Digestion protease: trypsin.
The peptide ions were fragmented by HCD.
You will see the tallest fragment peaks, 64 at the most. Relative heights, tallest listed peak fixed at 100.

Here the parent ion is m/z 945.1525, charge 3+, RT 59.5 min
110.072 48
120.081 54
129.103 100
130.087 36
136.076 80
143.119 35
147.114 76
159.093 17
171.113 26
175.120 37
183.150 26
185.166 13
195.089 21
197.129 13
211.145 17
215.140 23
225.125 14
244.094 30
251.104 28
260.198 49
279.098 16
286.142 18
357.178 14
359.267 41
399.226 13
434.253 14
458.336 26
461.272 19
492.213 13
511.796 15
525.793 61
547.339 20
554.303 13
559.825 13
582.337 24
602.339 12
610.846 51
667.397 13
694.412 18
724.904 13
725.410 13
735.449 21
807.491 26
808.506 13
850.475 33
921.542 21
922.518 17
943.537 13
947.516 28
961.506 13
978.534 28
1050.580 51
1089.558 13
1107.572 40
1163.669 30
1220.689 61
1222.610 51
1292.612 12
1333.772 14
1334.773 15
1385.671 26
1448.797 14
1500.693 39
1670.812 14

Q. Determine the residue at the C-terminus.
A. Residue: lysine (K).

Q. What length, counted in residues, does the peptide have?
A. 24 amino acid residues.

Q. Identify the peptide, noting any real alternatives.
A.
* KPAHLFLNELGIDYDEQDNYVVIK [99%]

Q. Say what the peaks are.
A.
129.103,y1-H2O
136.076,Imm-Y
147.114,y1
525.793,b9 2+
1220.689,b11
120.081,Imm-F
1222.610,y10
1050.580,b9
610.846,b11 2+
260.198,y2
110.072,Imm-H
359.267,y3
1107.572,y9
1500.693,y12
130.087,y1-NH3
143.119,int LG-CO
850.475,y7
244.094,int NE
1163.669,b10
978.534,y8
251.104,int DY-CO
171.113,int LG
458.336,y4
1385.671,y11
807.491,b7
582.337,b10 2+
921.542,b8
735.449,y6
547.339,b5
461.272,b8 2+
286.142,int GID
694.412,b6
279.098,int DY
1334.773,b12 iso1
1333.772,b12
357.178,int LNE
434.253,b4
1448.797,b13
1670.812,y14
725.410,b13 2+ iso1
399.226,int LGID
667.397,b12 2+
724.904,b13 2+
961.506,y8-NH3
492.213,int DNYV
1089.558,y9-H2O
602.339,b11-NH3 2+

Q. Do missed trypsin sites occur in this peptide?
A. None present.